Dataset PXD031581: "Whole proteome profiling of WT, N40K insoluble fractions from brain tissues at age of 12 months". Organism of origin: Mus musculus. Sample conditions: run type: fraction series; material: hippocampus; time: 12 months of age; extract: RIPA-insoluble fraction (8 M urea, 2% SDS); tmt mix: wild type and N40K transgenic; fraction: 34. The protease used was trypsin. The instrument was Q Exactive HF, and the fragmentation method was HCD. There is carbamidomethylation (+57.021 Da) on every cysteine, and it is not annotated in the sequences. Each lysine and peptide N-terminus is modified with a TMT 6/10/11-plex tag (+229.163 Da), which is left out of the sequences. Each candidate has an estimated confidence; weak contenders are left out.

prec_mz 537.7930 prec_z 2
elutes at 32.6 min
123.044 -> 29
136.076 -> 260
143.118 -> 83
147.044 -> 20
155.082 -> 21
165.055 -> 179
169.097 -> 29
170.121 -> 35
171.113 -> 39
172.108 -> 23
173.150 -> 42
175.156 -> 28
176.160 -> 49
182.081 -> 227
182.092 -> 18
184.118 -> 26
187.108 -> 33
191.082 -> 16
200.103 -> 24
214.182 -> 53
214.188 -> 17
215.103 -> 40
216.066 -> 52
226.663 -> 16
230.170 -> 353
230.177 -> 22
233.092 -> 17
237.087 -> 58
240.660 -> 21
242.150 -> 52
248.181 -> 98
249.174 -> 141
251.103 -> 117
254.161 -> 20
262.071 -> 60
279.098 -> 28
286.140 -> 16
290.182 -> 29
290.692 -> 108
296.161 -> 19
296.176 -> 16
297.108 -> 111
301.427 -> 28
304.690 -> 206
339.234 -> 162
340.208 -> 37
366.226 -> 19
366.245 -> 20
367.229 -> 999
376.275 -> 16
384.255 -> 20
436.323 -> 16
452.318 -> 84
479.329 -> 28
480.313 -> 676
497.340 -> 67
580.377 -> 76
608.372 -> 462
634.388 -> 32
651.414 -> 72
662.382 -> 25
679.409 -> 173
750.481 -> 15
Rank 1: HLQAVDY - confident
PTMs: only the fixed ones | Calculated mass: 1073.5708 Da | Error: +0.6 ppm | Bond coverage: 6 of 6 | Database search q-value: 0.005 | Measured neutral mass: 1073.571 Da | Termini: one end was not made by the enzyme
Fragment matches:
  182.081 y1
  297.108 y2
  367.229 b1
  480.313 b2
  608.372 b3
  679.409 b4
  340.208 b4(2+)
  279.098 y2-18
  662.382 b4-17
  339.234 a1
  452.318 a2
  580.377 a3
  651.414 a4
  143.118 internal AV-28
  171.113 internal AV
  172.108 internal QA-28
  187.108 internal VD-28
  200.103 internal QA
  215.103 internal VD
  242.150 internal LQ
  286.140 internal AVD
  136.076 Y immonium
  230.170 whole tag